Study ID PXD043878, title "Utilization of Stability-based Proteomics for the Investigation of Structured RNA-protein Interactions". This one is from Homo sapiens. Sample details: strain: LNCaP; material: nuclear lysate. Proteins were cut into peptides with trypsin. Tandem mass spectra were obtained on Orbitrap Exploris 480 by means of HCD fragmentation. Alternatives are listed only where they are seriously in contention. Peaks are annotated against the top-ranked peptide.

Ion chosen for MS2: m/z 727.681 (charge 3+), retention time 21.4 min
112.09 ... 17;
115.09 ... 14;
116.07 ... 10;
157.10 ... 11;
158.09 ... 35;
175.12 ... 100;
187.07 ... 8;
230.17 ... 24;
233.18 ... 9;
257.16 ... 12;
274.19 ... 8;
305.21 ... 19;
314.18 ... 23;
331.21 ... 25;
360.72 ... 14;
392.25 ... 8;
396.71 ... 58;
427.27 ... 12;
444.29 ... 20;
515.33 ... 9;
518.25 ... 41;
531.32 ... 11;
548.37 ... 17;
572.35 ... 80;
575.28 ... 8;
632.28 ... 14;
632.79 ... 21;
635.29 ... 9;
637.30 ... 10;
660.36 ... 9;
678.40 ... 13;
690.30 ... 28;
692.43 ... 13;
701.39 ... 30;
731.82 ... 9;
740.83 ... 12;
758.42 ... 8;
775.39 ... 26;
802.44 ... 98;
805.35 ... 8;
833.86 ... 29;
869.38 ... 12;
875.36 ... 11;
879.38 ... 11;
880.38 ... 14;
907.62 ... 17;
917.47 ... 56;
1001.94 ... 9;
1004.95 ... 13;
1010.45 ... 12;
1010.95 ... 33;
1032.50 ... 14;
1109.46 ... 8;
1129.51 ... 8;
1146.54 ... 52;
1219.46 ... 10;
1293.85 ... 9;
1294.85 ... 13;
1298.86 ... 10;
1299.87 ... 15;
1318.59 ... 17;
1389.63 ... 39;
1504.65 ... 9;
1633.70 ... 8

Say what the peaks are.
175.12  y_1
274.19  y_2
331.21  y_3
444.29  y_4
515.33  y_5
572.35  y_6
701.39  y_7
802.44  y_8
917.47  y_9
1032.50  y_10
1146.54  y_11
1318.59  y_13
1389.63  y_14
1504.65  y_15
1633.70  y_16
392.25  b_1
396.71  b_4^2
518.25  b_7^2
575.28  b_8^2
632.79  b_9^2
690.30  b_10^2
740.83  b_11^2
805.35  b_12^2
833.86  b_13^2
869.38  b_14^2
158.09  y_1-NH3
257.16  y_2-NH3
314.18  y_3-NH3
427.27  y_4-NH3
1129.51  y_11-NH3
531.32  b_2-NH3
660.36  b_3-NH3
775.39  b_4-NH3
731.82  b_11-H2O^2
157.10  internal-GV
187.07  internal-DA
112.09  immonium R-NH3
305.21  tag ion

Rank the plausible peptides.
1. (tmtpro)-SREDAGDNDDTEGAIGVR | almost certain, 99%

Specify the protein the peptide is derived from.
Probable ATP-dependent RNA helicase DDX47 (DDX47, Q9H0S4), residues 424 to 441.

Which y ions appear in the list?
y1, y2, y3, y4, y5, y6, y7, y8, y9, y10, y11, y13, y14, y15 and y16.